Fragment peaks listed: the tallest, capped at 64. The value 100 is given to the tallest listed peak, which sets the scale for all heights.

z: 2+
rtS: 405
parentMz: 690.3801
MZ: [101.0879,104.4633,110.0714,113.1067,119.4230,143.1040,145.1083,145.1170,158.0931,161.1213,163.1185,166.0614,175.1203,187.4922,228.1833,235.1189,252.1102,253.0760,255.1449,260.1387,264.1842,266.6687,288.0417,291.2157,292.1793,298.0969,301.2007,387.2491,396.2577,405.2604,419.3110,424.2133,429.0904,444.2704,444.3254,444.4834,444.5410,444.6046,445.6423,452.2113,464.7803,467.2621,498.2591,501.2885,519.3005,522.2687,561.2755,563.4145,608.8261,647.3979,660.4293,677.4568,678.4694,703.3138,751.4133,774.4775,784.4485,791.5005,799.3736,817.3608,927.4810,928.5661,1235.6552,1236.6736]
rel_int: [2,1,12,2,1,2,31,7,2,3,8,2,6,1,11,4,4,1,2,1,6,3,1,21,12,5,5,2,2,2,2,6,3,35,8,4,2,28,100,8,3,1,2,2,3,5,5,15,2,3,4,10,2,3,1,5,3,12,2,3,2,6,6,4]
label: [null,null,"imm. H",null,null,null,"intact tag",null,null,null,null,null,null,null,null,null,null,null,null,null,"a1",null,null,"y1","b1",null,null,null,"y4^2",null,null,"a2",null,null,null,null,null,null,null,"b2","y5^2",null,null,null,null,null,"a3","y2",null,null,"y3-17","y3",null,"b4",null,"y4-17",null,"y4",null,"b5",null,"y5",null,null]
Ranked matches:
#1 [iTRAQ4plex]-FC[Carbamidomethyl]HNNK[iTRAQ4plex]K[iTRAQ4plex]	very high, 99%
Mods: an iTRAQ 4-plex tag on the N-terminus, carbamidomethylation on C2, an iTRAQ 4-plex tag on K6 and an iTRAQ 4-plex tag on K7
Monoisotopic mass: 1378.7505 Da
Precursor error: -3.5 ppm
Explained intensity: 35%
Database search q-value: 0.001
Protein match: Eukaryotic translation initiation factor 5 (EIF5, P55010)
Neutral mass: 1378.746 Da
Residues whose order the peaks leave open: none

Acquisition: The sample was obtained from Homo sapiens. Recorded for this sample: strain: HCT116; material: cells; health: colorectal cancer; itraq mix: metastatic clone (116, 117) vs non-metastatic parent clone (114, 115). The enzyme used for digestion was trypsin. Tandem mass spectra were obtained on LTQ Orbitrap Velos.